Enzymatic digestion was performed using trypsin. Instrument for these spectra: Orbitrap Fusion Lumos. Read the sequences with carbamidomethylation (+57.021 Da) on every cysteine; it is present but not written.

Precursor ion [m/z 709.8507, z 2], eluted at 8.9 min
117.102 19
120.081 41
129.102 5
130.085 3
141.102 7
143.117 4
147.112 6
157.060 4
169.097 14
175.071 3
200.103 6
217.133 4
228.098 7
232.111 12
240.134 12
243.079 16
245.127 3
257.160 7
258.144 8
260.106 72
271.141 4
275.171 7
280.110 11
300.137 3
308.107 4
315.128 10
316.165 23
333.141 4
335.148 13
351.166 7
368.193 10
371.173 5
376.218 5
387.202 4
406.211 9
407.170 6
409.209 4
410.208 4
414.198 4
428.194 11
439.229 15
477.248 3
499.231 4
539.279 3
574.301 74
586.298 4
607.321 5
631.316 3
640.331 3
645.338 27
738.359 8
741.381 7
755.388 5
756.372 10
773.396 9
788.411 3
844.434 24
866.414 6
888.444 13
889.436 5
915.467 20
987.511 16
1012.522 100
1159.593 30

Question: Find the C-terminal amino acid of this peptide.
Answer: Lysine [K].

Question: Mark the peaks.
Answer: [(147.112, "y1 +K"), (275.171, "y2 +Q"), (406.211, "y3 +M"), (477.248, "y4 +A"), (574.301, "y5 +P"), (645.338, "y6 +A"), (773.396, "y7 +Q"), (387.202, "y7²⁺"), (844.434, "y8 +A"), (915.467, "y9 +A"), (1012.522, "y10 +P"), (1159.593, "y11 +F"), (260.106, "b2 +VC"), (407.170, "b3 +F"), (129.102, "y1-H2O"), (130.085, "y1-NH3"), (257.160, "y2-H2O"), (258.144, "y2-NH3"), (756.372, "y7-NH3"), (232.111, "a2"), (141.102, "int. PA-CO"), (169.097, "int. PA"), (200.103, "int. AQ"), (217.133, "int. FP-CO"), (240.134, "int. PAA"), (245.127, "int. FP"), (271.141, "int. AAQ"), (280.110, "int. CF-CO"), (300.137, "int. PAM"), (308.107, "int. CF"), (316.165, "int. FPA"), (368.193, "int. PAAQ"), (371.173, "int. APAM"), (428.194, "int. PAMQ"), (439.229, "int. PAAQA"), (120.081, "imm(F)")]

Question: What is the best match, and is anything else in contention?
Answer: {"VCFPAAQAPAMQK": "secure"}